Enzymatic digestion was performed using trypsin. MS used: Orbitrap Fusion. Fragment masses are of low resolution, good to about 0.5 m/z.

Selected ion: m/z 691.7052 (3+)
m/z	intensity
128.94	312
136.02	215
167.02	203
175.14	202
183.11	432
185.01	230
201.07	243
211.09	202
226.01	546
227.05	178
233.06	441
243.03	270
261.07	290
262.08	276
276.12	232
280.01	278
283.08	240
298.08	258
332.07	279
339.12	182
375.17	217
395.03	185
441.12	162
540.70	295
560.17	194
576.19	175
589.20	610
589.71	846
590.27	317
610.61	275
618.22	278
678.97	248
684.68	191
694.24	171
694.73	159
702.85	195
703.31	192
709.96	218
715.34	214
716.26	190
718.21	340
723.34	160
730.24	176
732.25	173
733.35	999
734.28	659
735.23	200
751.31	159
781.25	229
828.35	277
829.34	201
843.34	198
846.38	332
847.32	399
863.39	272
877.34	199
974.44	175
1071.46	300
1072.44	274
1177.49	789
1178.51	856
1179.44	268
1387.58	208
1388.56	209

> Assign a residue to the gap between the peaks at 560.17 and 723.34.
With a residue mass of 163.06, tyrosine (Y) matches the gap of 163.17.

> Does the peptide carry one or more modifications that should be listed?
Negative.

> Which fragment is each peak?
128.94 → y1-H2O
136.02 → imm(Y)
201.07 → y2-NH3
233.06 → a2
243.03 → b2-H2O
261.07 → b2
332.07 → y4
540.70 → y10^2+
560.17 → y6
589.71 → y11^2+
694.24 → y13^2+
723.34 → y7
751.31 → y14^2+
843.34 → y16^2+
1177.49 → y11
1387.58 → y13
1388.56 → y13 M+1

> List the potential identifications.
LFQPSLPIPNDKYIDGGAK, probability 0.99